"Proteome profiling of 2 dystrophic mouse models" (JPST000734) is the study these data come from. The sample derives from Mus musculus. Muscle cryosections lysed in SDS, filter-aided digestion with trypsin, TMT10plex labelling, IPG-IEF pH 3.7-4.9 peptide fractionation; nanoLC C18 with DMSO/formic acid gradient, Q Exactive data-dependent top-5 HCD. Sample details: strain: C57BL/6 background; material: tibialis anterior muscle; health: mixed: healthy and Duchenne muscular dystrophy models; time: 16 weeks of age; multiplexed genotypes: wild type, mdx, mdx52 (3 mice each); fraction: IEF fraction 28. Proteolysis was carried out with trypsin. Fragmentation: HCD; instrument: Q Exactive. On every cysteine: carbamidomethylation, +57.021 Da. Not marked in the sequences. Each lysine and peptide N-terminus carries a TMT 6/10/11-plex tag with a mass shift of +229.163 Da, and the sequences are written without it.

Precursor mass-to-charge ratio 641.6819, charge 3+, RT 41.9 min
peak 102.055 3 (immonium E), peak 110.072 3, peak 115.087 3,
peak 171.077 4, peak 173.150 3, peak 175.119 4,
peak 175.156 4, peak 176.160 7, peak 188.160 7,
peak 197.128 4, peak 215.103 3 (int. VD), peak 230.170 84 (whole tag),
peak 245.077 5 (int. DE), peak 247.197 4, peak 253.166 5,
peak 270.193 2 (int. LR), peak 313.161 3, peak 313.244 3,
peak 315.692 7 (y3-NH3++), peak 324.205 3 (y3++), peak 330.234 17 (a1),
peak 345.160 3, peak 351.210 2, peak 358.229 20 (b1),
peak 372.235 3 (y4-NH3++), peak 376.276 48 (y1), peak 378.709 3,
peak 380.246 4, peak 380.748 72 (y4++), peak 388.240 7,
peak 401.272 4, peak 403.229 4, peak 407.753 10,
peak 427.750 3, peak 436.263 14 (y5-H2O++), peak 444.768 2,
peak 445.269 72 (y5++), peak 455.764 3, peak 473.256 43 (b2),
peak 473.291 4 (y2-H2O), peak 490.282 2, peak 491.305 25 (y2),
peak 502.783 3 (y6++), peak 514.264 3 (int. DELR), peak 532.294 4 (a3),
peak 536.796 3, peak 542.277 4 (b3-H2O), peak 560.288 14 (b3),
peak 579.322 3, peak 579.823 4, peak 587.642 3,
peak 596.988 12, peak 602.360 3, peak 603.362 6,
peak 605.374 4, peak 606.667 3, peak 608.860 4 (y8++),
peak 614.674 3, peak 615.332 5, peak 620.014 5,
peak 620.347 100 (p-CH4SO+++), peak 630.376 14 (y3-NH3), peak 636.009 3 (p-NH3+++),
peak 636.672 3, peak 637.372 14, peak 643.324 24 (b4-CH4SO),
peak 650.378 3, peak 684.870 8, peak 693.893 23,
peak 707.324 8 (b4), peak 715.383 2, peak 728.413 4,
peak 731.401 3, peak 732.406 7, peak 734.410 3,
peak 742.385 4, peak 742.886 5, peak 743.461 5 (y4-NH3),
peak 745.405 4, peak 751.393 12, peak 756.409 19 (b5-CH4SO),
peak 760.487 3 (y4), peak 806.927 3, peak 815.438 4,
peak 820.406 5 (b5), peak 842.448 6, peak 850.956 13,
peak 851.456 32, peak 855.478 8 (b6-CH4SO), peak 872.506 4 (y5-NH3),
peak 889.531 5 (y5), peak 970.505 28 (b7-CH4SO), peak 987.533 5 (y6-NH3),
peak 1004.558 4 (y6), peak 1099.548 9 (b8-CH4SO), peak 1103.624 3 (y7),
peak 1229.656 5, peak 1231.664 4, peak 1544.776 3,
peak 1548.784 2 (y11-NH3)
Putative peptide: QDSM[Oxidation]LVDELRDK, probability 0.99
Modified residues: oxidation on M4; Elemental formula: C75[13C]8H141N19[15N]2O28S; Error: +2.8 ppm; Share of listed intensity explained: 69%; Residues the ladder does not order: none